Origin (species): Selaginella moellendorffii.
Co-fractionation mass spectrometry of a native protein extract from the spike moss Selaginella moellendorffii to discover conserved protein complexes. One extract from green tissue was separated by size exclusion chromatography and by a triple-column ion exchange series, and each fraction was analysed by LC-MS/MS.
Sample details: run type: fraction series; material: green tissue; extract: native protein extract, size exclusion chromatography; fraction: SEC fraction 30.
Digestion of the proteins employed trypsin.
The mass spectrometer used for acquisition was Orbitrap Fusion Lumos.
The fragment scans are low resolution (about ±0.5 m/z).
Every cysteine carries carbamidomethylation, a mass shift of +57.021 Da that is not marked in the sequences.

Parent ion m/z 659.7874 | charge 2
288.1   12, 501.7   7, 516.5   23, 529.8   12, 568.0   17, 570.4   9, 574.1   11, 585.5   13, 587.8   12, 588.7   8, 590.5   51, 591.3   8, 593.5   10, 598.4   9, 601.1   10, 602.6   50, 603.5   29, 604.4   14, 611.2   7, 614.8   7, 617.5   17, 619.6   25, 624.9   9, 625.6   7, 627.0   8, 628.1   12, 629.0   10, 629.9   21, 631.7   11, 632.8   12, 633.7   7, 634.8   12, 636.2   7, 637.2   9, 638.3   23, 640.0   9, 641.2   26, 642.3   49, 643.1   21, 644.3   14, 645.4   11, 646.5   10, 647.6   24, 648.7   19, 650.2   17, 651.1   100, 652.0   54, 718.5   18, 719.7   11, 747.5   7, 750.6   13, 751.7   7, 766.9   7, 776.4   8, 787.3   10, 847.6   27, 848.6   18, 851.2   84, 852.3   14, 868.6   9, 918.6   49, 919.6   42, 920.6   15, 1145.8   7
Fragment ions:
ion	m/z
y5	718.5
y6 +E	847.6
y7 +A	918.6
y8++ +I	516.5
y9++ +D	574.1
y10++ +G	602.6
b3 +N(deam)GD	288.1
y4-H2O	585.5
prec-H2O++	651.1
y5 13C	719.7
y6 13C	848.6
Likeliest peptide: N(deam)GDIAEDQYHR (0.90)
Elemental formula: C54H79N17O22 | Monoisotopic mass: 1317.5586 Da | Precursor mass error: +1.3 ppm | Explained intensity: 28% | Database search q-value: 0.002 | Stretches of unproven order: D7-R11